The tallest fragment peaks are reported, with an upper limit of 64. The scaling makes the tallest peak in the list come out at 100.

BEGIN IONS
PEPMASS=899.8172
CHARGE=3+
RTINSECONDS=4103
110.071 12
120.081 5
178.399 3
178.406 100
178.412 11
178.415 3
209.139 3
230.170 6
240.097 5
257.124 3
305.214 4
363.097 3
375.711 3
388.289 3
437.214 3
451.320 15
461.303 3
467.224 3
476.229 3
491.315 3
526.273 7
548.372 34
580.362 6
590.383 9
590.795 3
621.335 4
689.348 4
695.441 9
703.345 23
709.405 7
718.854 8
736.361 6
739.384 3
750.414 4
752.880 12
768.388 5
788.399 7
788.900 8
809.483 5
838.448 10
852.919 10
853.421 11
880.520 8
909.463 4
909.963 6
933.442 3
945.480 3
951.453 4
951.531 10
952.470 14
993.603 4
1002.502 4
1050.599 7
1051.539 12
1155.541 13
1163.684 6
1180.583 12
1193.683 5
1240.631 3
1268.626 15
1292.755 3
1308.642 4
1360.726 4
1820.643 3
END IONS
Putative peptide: (tmtpro)-GVC(cam)DQSFGIHVAELANFPK(tmtpro)
Estimated confidence: confident
Elemental formula: C109[13C]14H191N27[15N]4O34S; Monoisotopic mass: 2696.4242 Da; Mass error: +2.1 ppm; Explained intensity: 45%; Backbone bonds with an ion: 15 of 18; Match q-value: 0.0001; Protein: DNA mismatch repair protein Msh2 (MSH2, P43246); Protein's organism: Homo sapiens; Neutral mass: 2696.430 Da; Order not fixed by the main ion series: G1-V2, Q5-S6, F7-G8
Fragment assignments:
mz,ion
451.320,y1
548.372,y2
695.441,y3
809.483,y4
880.520,y5
993.603,y6
1193.683,y8
1292.755,y9
461.303,b2
621.335,b3
736.361,b4
951.453,b6
1155.541,b8
1268.626,b9
703.345,b10++
752.880,b11++
788.399,b12++
852.919,b13++
909.463,b14++
933.442,b6-H2O
1240.631,a9
437.214,HVAE internal
110.071,H immonium
120.081,F immonium
305.214,tag ion
788.900,b12++ isotope
853.421,b13++ isotope
909.963,b14++ isotope

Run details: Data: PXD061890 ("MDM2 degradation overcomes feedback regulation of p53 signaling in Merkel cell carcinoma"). In terms of species, the sample is from Homo sapiens. Proteolytic enzyme: trypsin. Fragmentation by HCD; spectra measured on Orbitrap Fusion Lumos.